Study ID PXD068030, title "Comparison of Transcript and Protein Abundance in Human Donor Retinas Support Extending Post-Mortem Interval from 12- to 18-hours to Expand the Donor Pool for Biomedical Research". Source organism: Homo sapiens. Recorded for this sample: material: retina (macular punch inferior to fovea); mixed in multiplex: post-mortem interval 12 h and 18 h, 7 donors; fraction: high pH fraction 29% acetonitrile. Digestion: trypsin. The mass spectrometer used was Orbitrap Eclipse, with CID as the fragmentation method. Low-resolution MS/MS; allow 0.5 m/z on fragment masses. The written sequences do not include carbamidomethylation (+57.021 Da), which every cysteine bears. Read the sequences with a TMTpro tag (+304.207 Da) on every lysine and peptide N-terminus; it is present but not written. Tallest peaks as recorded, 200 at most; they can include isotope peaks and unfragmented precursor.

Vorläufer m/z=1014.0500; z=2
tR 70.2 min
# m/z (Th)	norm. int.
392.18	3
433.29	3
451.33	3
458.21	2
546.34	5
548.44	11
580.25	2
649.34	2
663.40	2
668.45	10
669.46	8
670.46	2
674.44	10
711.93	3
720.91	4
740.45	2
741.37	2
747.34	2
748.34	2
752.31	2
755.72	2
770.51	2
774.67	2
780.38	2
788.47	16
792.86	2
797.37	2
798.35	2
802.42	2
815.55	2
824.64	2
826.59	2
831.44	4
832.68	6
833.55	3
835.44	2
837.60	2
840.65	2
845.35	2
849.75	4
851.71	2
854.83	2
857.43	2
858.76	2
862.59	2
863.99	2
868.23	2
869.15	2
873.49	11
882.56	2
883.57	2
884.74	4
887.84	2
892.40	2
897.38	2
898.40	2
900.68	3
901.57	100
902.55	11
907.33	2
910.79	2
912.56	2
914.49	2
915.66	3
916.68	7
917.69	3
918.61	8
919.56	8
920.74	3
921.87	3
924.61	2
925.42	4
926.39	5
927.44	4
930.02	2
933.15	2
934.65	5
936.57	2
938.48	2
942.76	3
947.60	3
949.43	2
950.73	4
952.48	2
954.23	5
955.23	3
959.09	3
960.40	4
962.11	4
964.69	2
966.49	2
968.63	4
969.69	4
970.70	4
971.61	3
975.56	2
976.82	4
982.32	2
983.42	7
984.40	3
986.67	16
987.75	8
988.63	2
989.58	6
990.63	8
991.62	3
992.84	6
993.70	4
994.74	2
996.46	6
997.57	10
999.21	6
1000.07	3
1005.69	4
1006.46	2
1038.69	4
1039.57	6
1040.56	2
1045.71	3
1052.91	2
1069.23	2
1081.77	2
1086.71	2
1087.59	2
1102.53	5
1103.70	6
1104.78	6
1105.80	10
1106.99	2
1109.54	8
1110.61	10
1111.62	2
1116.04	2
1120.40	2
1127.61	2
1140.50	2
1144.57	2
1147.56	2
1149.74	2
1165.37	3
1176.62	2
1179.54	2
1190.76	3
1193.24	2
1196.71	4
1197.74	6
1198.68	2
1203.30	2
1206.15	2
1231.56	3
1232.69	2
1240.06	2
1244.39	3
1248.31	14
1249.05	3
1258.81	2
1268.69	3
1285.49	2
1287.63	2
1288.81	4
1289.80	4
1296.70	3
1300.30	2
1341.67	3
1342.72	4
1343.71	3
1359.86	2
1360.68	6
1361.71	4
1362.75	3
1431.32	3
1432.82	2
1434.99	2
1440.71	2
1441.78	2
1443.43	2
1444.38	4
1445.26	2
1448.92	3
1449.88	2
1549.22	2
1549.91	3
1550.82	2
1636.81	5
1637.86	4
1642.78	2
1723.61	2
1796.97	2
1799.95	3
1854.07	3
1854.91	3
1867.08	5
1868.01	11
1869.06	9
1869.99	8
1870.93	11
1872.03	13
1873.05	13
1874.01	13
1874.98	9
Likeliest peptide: SSTCGQLASYPLALVR, 40% / SSTCGQIASYPLALVR, 40%
I/L variants: identical fragment masses.
Neutral mass: 2026.085 Da
Fragment matches under the best match: 392.18 b1+; 451.33 a2+; 580.25 b3+; 668.45 y6+; 831.44 y7+; 901.57 y8-NH3+; 902.55 y8-NH3+ iso1; 918.61 y8+; 925.42 b6+; 989.58 y9+; 1109.54 b8+; 1196.71 b9+; 1341.67 b10-H2O+; 1342.72 b10-NH3+; 1343.71 b10-NH3+ iso1